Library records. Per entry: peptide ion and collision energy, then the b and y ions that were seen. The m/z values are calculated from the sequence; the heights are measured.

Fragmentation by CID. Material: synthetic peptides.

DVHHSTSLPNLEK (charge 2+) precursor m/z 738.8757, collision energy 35
276.155  7% "y2"
352.162  33% "b3"
389.239  3% "y3"
489.220  24% "b4"
503.282  2% "y4"
544.760  11% "b10^2+"
563.299  25% "y10^2+"
576.253  16% "b5"
600.335  74% "y5"
601.302  27% "b11^2+"
631.828  89% "y11^2+"
665.823  14% "b12^2+"
677.300  9% "b6"
681.362  57% "y12^2+"
713.419  14% "y6"
764.332  5% "b7"
800.451  19% "y7"
877.416  27% "b8"
901.499  34% "y8"
974.469  2% "b9"
988.531  100% "y9"
1088.512  7% "b10"
1125.590  82% "y10"
1201.596  13% "b11"
1262.649  1% "y11"
1330.639  13% "b12"

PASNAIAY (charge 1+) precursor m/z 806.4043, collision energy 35
256.129  6% "b3"
370.172  17% "b4"
441.209  53% "b5"
554.293  100% "b6"
625.330  68% "b7"
638.314  2% "y6"

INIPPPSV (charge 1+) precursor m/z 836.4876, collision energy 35
302.171  3% "y3"
399.224  12% "y4"
496.277  100% "y5"
609.361  4% "y6"
719.409  4% "b7"

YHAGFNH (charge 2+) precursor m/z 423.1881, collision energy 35
156.077  9% "y1"
270.120  3% "y2"
273.127  7% "y5^2+"
301.130  100% "b2"
341.656  34% "y6^2+"
345.653  2% "b6^2+"
372.167  20% "b3"
417.188  4% "y3"
474.210  21% "y4"
545.247  100% "y5"
576.257  2% "b5"
682.306  1% "y6"
690.299  13% "b6"

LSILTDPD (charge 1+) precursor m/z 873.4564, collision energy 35
314.207  3% "b3"
346.124  2% "y3"
427.292  8% "b4"
447.172  3% "y4"
528.339  5% "b5"
560.256  6% "y5"
643.366  100% "b6"
673.340  5% "y6"
740.419  3% "b7"
760.372  3% "y7"

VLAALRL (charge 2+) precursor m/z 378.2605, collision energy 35
132.102  1% "y1"
213.160  45% "b2"
284.197  7% "b3"
288.203  3% "y2"
312.713  7% "b6^2+"
328.726  8% "y6^2+"
355.234  12% "b4"
401.287  6% "y3"
468.318  3% "b5"
472.324  9% "y4"
543.361  100% "y5"
624.419  4% "b6"
656.445  2% "y6"

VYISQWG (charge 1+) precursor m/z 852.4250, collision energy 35
262.119  3% "y2"
263.139  4% "b2"
376.223  6% "b3"
390.177  4% "y3"
463.255  3% "b4"
477.209  9% "y4"
590.293  11% "y5"
591.314  47% "b5"
777.393  100% "b6"

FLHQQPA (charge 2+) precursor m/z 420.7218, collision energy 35
187.108  75% "y2"
261.160  3% "b2"
315.166  3% "y3"
327.672  2% "b5^2+"
376.198  25% "b6^2+"
398.219  2% "b3"
443.225  1% "y4"
526.277  4% "b4"
580.284  4% "y5"
654.336  100% "b5"

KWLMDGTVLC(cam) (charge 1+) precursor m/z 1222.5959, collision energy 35
428.266  1% "b3"
559.306  4% "b4"
674.333  37% "b5"
731.354  3% "b6"
795.338  3% "y7"
832.402  9% "b7"
908.422  4% "y8"
931.471  53% "b8"
1044.555  100% "b9"
1094.501  8% "y9"

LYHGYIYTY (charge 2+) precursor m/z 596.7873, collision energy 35
182.081  22% "y1"
277.155  2% "b2"
283.129  58% "y2"
414.214  3% "b3"
446.192  22% "y3"
455.727  3% "b7^2+"
471.235  1% "b4"
506.250  39% "b8^2+"
559.276  5% "y4"
634.298  13% "b5"
747.382  51% "b6"
779.361  2% "y6"
910.446  100% "b7"
916.420  2% "y7"
1011.493  70% "b8"

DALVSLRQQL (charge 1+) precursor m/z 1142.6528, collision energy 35
657.404  2% "y5"
744.436  2% "y6"
755.441  8% "b7"
843.505  2% "y7"
883.500  4% "b8"
956.589  3% "y8"
1011.558  12% "b9"
1027.626  100% "y9"